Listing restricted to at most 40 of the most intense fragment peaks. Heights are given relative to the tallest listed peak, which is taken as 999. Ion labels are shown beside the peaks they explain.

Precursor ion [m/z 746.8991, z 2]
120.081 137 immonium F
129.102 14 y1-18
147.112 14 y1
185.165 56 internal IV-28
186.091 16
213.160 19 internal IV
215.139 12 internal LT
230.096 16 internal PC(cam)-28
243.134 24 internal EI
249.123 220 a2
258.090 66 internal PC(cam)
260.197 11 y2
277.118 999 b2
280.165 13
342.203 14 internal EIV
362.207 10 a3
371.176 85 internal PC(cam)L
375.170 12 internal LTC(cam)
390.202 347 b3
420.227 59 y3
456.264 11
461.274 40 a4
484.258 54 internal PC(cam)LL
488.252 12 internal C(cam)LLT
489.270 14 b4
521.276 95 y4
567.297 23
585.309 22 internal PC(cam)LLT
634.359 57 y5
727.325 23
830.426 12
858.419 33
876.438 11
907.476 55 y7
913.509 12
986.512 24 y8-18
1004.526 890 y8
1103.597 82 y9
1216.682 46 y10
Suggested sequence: FEIVPC(cam)LLTC(cam)LK
How sure: almost certain
Formula: C68H113N15O18S2 | Precursor mass error: +0.5 ppm | Cleavages seen: 9 of 11 | Measured neutral mass: 1491.784 Da | Residues the ladder does not order: F1-E2, C6-L7

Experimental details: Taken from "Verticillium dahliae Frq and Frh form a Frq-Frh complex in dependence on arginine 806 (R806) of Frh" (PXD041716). Taxon: Verticillium dahliae JR2. Sample conditions: strain: JR2; material: mycelium; medium: simulated xylem medium; time: 2 days; extract: GFP pull-down eluate. Protein digestion was performed with trypsin. The mass spectrometer was Q Exactive HF. These are deconvoluted peaks, so an ion of higher charge, the precursor included, can appear at its 1+ m/z.